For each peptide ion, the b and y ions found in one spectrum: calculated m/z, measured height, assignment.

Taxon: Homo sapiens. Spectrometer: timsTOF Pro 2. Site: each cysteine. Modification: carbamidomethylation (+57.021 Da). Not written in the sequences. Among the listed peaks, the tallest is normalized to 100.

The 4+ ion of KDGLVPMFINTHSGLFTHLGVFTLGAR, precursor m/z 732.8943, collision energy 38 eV
244.129 ... 78% <b2>, 303.178 ... 37% <y3>, 414.235 ... 27% <b4>, 416.262 ... 38% <y4>, 467.279 ... 34% <y9(2+)>,
513.303 ... 40% <b5>, 517.309 ... 55% <y5>, 535.809 ... 45% <y10(2+)>, 608.823 ... 25% <b11(2+)>, 664.378 ... 31% <y6>,
677.353 ... 54% <b12(2+)>, 716.409 ... 38% <y13(2+)>, 720.869 ... 29% <b13(2+)>, 741.396 ... 26% <b7>, 744.920 ... 52% <y14(2+)>,
749.380 ... 34% <b14(2+)>, 763.446 ... 19% <y7>, 788.436 ... 51% <y15(2+)>, 805.922 ... 9% <b15(2+)>, 820.468 ... 58% <y8>,
856.965 ... 36% <y16(2+)>, 879.456 ... 32% <b16(2+)>, 888.465 ... 38% <b8>, 907.489 ... 52% <y17(2+)>, 929.980 ... 49% <b17(2+)>,
933.552 ... 31% <y9>, 964.510 ... 100% <y18(2+)>, 998.509 ... 17% <b18(2+)>, 1021.053 ... 31% <y19(2+)>, 1070.611 ... 24% <y10>,
1094.587 ... 67% <y20(2+)>, 1171.658 ... 23% <y11>, 1208.633 ... 35% <y22(2+)>, 1216.639 ... 14% <b11>, 1257.154 ... 4% <b23(2+)>

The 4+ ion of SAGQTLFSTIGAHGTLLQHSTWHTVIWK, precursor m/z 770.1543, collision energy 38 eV
216.098 ... 43% <b3>, 344.156 ... 51% <b4>, 445.204 ... 48% <b5>, 446.276 ... 42% <y3>, 579.309 ... 51% <y9(2+)>,
647.838 ... 100% <y10(2+)>, 715.357 ... 54% <b15(2+)>, 768.410 ... 41% <y12(2+)>, 771.899 ... 56% <b16(2+)>, 783.451 ... 58% <y6>,
875.475 ... 39% <y14(2+)>, 1008.034 ... 28% <y17(2+)>, 1036.545 ... 30% <y18(2+)>, 1093.087 ... 37% <y19(2+)>, 1134.579 ... 52% <b12>,
1157.610 ... 12% <y9>, 1187.127 ... 58% <y21(2+)>, 1260.661 ... 50% <y22(2+)>, 1271.638 ... 25% <b13>, 1367.727 ... 65% <y24(2+)>

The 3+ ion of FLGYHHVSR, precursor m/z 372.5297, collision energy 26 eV
249.643 ... 77% <y4(2+)>, 262.151 ... 59% <y2>, 318.172 ... 78% <y5(2+)>, 361.219 ... 81% <y3>, 428.215 ... 67% <y7(2+)>,
471.235 ... 56% <b8(2+)>, 481.245 ... 51% <b4>, 484.757 ... 60% <y8(2+)>, 498.278 ... 100% <y4>, 635.337 ... 33% <y5>,
798.401 ... 41% <y6>, 855.422 ... 61% <y7>

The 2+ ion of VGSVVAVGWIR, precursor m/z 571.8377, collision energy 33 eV
244.129 ... 34% <b3>, 288.203 ... 42% <y2>, 343.198 ... 33% <b4>, 442.266 ... 29% <b5>, 474.282 ... 36% <y3>,
513.303 ... 28% <b6>, 531.304 ... 43% <y4>, 630.372 ... 37% <y5>, 701.409 ... 17% <y6>, 800.478 ... 100% <y7>,
899.546 ... 36% <y8>, 968.556 ... 15% <b10>, 986.578 ... 18% <y9>, 1043.600 ... 3% <y10>

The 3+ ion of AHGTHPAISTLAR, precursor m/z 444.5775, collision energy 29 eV
460.288 ... 28% <y4>, 504.231 ... 62% <b5>, 547.320 ... 100% <y5>, 562.315 ... 96% <y11(2+)>, 660.404 ... 67% <y6>,
731.441 ... 30% <y7>, 828.494 ... 52% <y8>

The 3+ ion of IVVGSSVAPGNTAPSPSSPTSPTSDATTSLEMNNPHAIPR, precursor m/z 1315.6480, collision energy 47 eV
543.314 ... 100% <b6>, 642.382 ... 47% <b7>, 713.419 ... 62% <b8>, 1026.494 ... 73% <y19(2+)>, 1070.010 ... 10% <y20(2+)>,
1082.584 ... 48% <b12>, 1291.658 ... 67% <y11>, 1396.661 ... 88% <y27(2+)>